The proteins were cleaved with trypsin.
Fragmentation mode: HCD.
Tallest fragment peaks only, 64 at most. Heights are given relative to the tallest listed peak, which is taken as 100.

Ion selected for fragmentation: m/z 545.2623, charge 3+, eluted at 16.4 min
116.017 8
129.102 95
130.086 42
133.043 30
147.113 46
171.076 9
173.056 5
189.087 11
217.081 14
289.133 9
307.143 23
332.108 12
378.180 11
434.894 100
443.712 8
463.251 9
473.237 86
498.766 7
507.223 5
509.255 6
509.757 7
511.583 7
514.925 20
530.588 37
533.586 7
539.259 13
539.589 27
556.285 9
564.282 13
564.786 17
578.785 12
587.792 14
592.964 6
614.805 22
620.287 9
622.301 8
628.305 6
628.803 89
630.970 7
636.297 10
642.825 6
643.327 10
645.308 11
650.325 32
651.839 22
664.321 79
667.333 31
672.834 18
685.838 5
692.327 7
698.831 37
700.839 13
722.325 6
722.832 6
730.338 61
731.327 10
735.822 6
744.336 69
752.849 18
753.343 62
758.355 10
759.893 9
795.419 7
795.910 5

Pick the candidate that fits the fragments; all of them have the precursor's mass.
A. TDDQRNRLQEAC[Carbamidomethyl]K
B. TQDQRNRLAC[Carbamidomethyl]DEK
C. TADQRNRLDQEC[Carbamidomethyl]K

Candidate A.

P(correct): 99%
Fragment ions: 434.894 y(10)³⁺ | 129.102 y(1)-H2O | 628.803 b(10)²⁺ | 473.237 y(11)³⁺ | 664.321 b(11)²⁺ | 744.336 b(12)²⁺ | 147.113 y(1) | 130.086 y(1)-NH3 | 133.043 immonium C(cam) | 539.589 prec-NH3³⁺ | 307.143 y(2) | 651.839 y(10)²⁺ | 564.786 b(9)²⁺+i | 217.081 b(2) | 564.282 b(9)²⁺ | 539.259 prec-H2O³⁺ | 700.839 y(11)-NH3²⁺ | 332.108 b(3) | 378.180 y(3) | 189.087 a(2) | 643.327 y(10)-NH3²⁺ | 758.355 y(12)-NH3²⁺ | 620.287 b(10)-NH3²⁺ | 289.133 y(2)-H2O | 443.712 b(7)²⁺ | 509.757 y(8)²⁺ | 735.822 b(12)-NH3²⁺ | 507.223 y(4)